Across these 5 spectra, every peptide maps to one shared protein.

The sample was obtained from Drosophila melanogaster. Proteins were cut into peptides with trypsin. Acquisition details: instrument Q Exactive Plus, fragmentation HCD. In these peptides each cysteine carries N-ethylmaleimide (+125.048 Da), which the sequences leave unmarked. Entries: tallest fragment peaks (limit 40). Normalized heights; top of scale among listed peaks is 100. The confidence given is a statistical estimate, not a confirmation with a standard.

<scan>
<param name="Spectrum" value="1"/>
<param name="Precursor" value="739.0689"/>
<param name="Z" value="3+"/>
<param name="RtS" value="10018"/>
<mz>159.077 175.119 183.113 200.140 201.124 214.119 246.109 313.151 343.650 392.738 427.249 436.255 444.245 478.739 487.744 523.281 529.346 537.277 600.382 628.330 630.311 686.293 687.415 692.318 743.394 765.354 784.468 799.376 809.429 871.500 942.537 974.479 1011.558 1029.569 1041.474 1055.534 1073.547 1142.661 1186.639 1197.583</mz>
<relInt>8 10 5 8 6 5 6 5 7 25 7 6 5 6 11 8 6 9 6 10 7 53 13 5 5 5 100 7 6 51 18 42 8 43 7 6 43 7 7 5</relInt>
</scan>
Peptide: SATALKEASDVISASPSALQLR 0.99
Identified fragments:
- 175.119: y1
- 529.346: y4
- 600.382: y5
- 687.415: y6
- 784.468: y7
- 392.738: y7^2
- 871.500: y8
- 436.255: y8^2
- 942.537: y9
- 1029.569: y10
- 1142.661: y11
- 159.077: b2
- 444.245: b5
- 974.479: b10
- 487.744: b10^2
- 1073.547: b11
- 537.277: b11^2
- 1186.639: b12
- 427.249: y8-H2O^2
- 1011.558: y10-H2O
- 313.151: b4-H2O
- 478.739: b10-H2O^2
- 1055.534: b11-H2O
- 628.330: b13-H2O^2
- 183.113: int IS-H2O
- 201.124: int IS
- 246.109: int SAS

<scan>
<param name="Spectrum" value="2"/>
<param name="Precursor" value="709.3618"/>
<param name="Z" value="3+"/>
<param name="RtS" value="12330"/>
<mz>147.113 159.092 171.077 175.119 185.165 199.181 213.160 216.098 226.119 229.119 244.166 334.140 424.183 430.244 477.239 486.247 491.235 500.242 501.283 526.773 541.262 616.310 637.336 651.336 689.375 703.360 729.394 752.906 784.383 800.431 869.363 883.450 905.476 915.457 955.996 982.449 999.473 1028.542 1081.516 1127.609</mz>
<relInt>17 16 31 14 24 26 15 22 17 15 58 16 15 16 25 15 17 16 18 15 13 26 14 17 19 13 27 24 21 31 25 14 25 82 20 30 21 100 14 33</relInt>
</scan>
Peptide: QSPEKSDNIVLDALDAWPK 0.99
Identified fragments:
- 147.113: y1
- 244.166: y2
- 430.244: y3
- 501.283: y4
- 616.310: y5
- 729.394: y6
- 800.431: y7
- 915.457: y8
- 1028.542: y9
- 1127.609: y10
- 955.996: y17^2
- 216.098: b2
- 999.473: b9
- 500.242: b9^2
- 424.183: b4-H2O
- 869.363: b8-NH3
- 982.449: b9-NH3
- 491.235: b9-H2O^2
- 1081.516: b10-NH3
- 541.262: b10-NH3^2
- 703.360: parent-H2O^3
- 185.165: int IV-CO
- 213.160: int IV
- 229.119: int LD
- 159.092: imm. W

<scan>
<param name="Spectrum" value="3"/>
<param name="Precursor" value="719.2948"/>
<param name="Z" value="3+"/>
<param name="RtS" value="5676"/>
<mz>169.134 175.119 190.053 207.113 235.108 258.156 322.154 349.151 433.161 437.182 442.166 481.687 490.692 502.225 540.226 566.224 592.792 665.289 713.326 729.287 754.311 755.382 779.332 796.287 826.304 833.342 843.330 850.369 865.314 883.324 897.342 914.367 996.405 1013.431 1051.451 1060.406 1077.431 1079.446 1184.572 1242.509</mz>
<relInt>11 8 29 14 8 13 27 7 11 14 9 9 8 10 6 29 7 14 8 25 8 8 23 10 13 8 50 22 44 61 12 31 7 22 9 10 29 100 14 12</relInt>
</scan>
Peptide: (ac)-M(ox)EPHQDSPVYANYEDM(ox)R 0.99
Identified fragments:
- 175.119: y1
- 322.154: y2
- 437.182: y3
- 566.224: y4
- 729.287: y5
- 843.330: y6
- 914.367: y7
- 1077.431: y8
- 190.053: b1
- 796.287: b6
- 883.324: b7
- 442.166: b7^2
- 490.692: b8^2
- 1079.446: b9
- 540.226: b9^2
- 1242.509: b10
- 258.156: y2-CH4SO
- 502.225: y4-CH4SO
- 665.289: y5-CH4SO
- 779.332: y6-CH4SO
- 826.304: y6-NH3
- 850.369: y7-CH4SO
- 897.342: y7-NH3
- 1013.431: y8-CH4SO
- 1060.406: y8-NH3
- 865.314: b7-H2O
- 433.161: b7-H2O^2
- 481.687: b8-H2O^2
- 1051.451: a9
- 207.113: int YA-CO
- 235.108: int YA
- 349.151: int YAN

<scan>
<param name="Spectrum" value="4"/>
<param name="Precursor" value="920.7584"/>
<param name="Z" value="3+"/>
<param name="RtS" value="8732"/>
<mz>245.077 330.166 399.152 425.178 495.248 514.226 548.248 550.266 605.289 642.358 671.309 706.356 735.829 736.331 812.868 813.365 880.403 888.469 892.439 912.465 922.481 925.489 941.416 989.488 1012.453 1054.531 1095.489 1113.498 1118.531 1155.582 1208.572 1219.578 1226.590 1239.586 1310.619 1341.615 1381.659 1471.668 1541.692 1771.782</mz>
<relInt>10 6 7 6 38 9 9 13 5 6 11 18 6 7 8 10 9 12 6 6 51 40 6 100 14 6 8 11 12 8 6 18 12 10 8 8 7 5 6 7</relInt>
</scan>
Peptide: ETLAHNM(ox)QATLDEATEPWGVM(ox)VER 0.99
Identified fragments:
- 550.266: y4
- 706.356: y6
- 892.439: y7
- 989.488: y8
- 495.248: y8^2
- 1118.531: y9
- 1219.578: y10
- 941.416: b8
- 1012.453: b9
- 1113.498: b10
- 1226.590: b11
- 1341.615: b12
- 671.309: b12^2
- 735.829: b13^2
- 1541.692: b14
- 1771.782: b16
- 642.358: y6-CH4SO
- 925.489: y8-CH4SO
- 1054.531: y9-CH4SO
- 1155.582: y10-CH4SO
- 1095.489: b10-H2O
- 548.248: b10-H2O^2
- 1208.572: b11-H2O
- 605.289: b11-NH3^2
- 812.868: b15-H2O^2
- 245.077: int DE
- 330.166: int TLD
- 514.226: int TEPW
- 736.331: b13^2 M+1
- 813.365: b15-H2O^2 M+1

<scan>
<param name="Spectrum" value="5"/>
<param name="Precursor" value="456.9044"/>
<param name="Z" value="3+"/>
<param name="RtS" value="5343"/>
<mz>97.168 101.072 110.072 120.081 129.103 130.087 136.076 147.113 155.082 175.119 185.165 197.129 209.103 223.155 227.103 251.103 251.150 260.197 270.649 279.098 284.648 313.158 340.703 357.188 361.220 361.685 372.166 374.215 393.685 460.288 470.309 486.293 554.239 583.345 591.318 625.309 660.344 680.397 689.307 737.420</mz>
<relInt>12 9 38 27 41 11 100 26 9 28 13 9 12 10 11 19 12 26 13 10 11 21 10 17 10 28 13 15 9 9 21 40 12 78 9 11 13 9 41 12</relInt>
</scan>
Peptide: YAHLM(ox)GPPPELK 0.99
Identified fragments:
- 147.113: y1
- 260.197: y2
- 486.293: y4
- 583.345: y5
- 680.397: y6
- 340.703: y6^2
- 737.420: y7
- 372.166: b3
- 689.307: b6
- 393.685: b7^2
- 129.103: y1-H2O
- 130.087: y1-NH3
- 625.309: b6-CH4SO
- 155.082: int GP
- 209.103: int AH
- 223.155: int HL-CO
- 227.103: int PE
- 251.150: int HL
- 110.072: imm. H
- 136.076: imm. Y

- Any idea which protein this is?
  Mec2 (Mec2, Q9VWL0).

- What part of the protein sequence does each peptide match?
  MEPHQDSPVYANYEDMR (1-17), ETLAHNMQATLDEATEPWGVMVER (202-225), SATALKEASDVISASPSALQLR (264-285), YAHLMGPPPELK (317-328), QSPEKSDNIVLDALDAWPK (329-347).

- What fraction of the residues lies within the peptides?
  The sequence coverage is 94 of 350 residues, equal to 27%.